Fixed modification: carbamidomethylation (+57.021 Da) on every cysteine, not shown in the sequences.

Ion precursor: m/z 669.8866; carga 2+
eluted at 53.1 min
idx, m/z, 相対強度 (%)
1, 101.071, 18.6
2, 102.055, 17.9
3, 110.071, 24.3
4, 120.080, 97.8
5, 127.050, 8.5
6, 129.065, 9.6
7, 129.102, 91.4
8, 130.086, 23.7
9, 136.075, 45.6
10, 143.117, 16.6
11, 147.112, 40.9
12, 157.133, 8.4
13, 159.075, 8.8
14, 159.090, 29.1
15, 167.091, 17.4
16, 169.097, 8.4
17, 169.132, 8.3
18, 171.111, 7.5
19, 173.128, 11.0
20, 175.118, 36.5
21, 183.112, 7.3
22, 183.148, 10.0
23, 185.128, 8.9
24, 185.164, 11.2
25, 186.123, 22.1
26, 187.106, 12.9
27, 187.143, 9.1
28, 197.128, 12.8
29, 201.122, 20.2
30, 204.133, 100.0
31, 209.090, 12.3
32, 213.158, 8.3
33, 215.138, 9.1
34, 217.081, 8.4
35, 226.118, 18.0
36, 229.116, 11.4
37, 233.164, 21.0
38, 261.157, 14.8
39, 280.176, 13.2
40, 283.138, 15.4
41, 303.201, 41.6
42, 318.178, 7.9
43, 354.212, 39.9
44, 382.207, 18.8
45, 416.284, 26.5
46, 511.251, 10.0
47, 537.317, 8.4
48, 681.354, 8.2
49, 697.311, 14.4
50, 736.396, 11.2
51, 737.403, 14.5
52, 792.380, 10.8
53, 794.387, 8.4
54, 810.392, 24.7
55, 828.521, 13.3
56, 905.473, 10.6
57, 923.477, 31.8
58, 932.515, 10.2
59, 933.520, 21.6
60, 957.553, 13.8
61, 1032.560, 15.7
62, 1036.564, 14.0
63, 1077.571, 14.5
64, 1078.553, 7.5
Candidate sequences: {"KN[Ammonia-loss]GVEADLILVGK": "75%", "none of these": "25%"}
Annotation:
| m/z | ion |
|---|---|
| 147.112 | y1 |
| 204.133 | y2 |
| 303.201 | y3 |
| 416.284 | y4 |
| 828.521 | y8 |
| 957.553 | y9 |
| 226.118 | b2 |
| 283.138 | b3 |
| 382.207 | b4 |
| 511.251 | b5 |
| 697.311 | b7 |
| 810.392 | b8 |
| 923.477 | b9 |
| 1036.564 | b10 |
| 129.102 | y1-H2O |
| 130.086 | y1-NH3 |
| 186.123 | y2-H2O |
| 187.106 | y2-NH3 |
| 209.090 | b2-NH3 |
| 792.380 | b8-H2O |
| 905.473 | b9-H2O |
| 354.212 | a4 |
| 102.055 | imm. E |

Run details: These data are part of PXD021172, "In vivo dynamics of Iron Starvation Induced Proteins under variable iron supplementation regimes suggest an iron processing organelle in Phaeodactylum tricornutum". The sample was taken from Phaeodactylum tricornutum. Sample conditions: material: cells. For digestion, trypsin was used. Recorded on Q Exactive Plus.